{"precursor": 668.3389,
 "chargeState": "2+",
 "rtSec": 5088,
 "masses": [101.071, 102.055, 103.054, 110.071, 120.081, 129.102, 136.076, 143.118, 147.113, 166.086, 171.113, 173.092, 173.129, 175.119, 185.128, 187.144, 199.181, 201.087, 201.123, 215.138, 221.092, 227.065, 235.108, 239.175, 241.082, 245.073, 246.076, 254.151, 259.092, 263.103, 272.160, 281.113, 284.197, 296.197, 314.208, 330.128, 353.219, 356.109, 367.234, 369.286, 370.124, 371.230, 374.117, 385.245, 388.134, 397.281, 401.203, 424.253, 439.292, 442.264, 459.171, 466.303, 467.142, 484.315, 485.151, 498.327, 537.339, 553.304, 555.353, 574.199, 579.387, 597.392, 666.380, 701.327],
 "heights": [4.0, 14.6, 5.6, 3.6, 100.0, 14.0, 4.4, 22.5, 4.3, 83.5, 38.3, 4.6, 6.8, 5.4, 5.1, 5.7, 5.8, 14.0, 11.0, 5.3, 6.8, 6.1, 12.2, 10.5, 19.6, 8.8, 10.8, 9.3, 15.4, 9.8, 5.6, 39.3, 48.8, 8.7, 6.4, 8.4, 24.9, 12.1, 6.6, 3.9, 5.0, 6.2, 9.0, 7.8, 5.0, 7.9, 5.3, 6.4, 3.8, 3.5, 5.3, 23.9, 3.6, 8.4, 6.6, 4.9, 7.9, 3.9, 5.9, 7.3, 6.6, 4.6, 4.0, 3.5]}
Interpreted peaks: 120.081 = immonium F | 166.086 = y(1) | 284.197 = b(3) | 281.113 = y(2) | 171.113 = b(2) | 466.303 = b(5)-H2O | 143.118 = a(2) | 241.082 = EE-H2O internal | 259.092 = EE internal | 102.055 = immonium E | 201.087 = AE internal | 356.109 = EED-H2O internal | 201.123 = LS internal | 263.103 = y(2)-H2O | 254.151 = SLA-H2O internal | 374.117 = EED internal | 296.197 = LLS-H2O internal | 330.128 = AEE internal | 484.315 = b(5) | 397.281 = b(4) | 385.245 = LSLA internal | 173.129 = LS-CO internal | 579.387 = b(6)-H2O | 314.208 = LLS internal | 272.160 = SLA internal | 459.171 = AEEE internal | 401.203 = SLAE internal | 185.128 = LA internal | 388.134 = EEE internal | 370.124 = EEE-H2O internal | 173.092 = AE-CO internal | 597.392 = b(6) | 369.286 = a(4)
Call: AVLLSLAEEEDF
P(correct): 99%
Modified residues: none | Calculated mass: 1334.6606 Da | Mass error: +2.0 ppm | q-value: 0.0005 | From protein: Phosphorylase b kinase gamma catalytic chain, skeletal muscle/heart isoform (Phkg1, P07934) | Residues: 377-388 | Order not fixed by the main ion series: A1-V2, A7-E10

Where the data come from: The analysed material came from Mus musculus. The digesting enzyme was trypsin. Spectra were acquired by HCD fragmentation; the instrument was Q Exactive HF.